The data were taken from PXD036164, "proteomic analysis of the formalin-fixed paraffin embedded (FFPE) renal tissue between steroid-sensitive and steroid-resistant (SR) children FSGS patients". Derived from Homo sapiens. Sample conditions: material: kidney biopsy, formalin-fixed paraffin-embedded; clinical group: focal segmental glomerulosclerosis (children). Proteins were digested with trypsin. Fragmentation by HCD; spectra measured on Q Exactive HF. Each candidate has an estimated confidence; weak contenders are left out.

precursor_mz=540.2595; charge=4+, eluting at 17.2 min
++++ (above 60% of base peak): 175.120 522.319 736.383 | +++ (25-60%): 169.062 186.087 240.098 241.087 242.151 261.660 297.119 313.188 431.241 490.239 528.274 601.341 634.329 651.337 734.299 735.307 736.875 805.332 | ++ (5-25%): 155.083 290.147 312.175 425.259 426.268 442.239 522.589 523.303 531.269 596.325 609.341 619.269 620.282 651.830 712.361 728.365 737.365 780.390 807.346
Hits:
* EGQEDQGLTKDFSNSPLHR (likely, 70%)
* EGQEDQGLTK(+14.02)DYGNSPLHR (unlikely, 10%)
Another sequence also explains some of the peaks.
Fragment matches (top candidate): y(4) 522.319; y(1) 175.120; y(13)(2+) 736.383; b(2)-H2O 169.062; b(3)-H2O 297.119; y(4)(2+) 261.660; y(11)(2+) 651.337; y(5) 609.341; y(2) 312.175; y(3) 425.259